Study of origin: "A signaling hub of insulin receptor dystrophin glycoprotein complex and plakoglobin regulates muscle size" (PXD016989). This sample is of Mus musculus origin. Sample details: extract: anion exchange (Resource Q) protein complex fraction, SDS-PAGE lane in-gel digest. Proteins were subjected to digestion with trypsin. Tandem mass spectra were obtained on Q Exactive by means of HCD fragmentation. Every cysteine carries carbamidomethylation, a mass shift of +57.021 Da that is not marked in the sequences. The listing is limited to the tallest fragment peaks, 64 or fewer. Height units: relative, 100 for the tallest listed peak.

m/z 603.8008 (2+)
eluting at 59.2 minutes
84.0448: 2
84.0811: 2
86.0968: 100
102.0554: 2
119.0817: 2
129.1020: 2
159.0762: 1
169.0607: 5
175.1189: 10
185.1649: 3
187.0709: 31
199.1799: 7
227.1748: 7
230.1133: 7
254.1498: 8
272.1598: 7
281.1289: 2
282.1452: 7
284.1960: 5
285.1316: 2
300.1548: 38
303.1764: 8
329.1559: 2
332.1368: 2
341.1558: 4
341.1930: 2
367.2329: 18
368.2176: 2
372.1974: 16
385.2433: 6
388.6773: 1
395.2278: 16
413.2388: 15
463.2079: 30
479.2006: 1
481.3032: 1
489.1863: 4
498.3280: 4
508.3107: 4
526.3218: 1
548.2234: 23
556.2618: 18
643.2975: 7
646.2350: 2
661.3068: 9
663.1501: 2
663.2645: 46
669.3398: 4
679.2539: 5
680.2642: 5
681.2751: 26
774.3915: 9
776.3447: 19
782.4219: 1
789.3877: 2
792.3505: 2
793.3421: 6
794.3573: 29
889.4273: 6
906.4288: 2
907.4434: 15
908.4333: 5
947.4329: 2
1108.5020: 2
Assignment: EGLLLW(diox)CQR
Probability correct: 90%
Runners-up: nothing close
Modified residues: dioxidation on W6
Calculated mass: 1205.5863 Da
Share of listed intensity explained: 67%
Bond coverage: 7 of 8
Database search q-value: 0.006
Measured neutral mass: 1205.587 Da
Fragment assignments: 84.0448 Imm-E-18; 86.0968 Imm-L/I; 102.0554 a1; 159.0762 a2; 169.0607 b2-18; 175.1189 y1; 187.0709 b2; 199.1799 int LL-28; 227.1748 int LL; 272.1598 a3; 282.1452 b3-18; 284.1960 int GLL; 300.1548 b3; 303.1764 y2; 385.2433 a4; 395.2278 b4-18; 413.2388 b4; 463.2079 y3; 498.3280 a5; 508.3107 b5-18; 526.3218 b5; 663.2645 y4-18; 681.2751 y4; 794.3573 y5; 907.4434 y6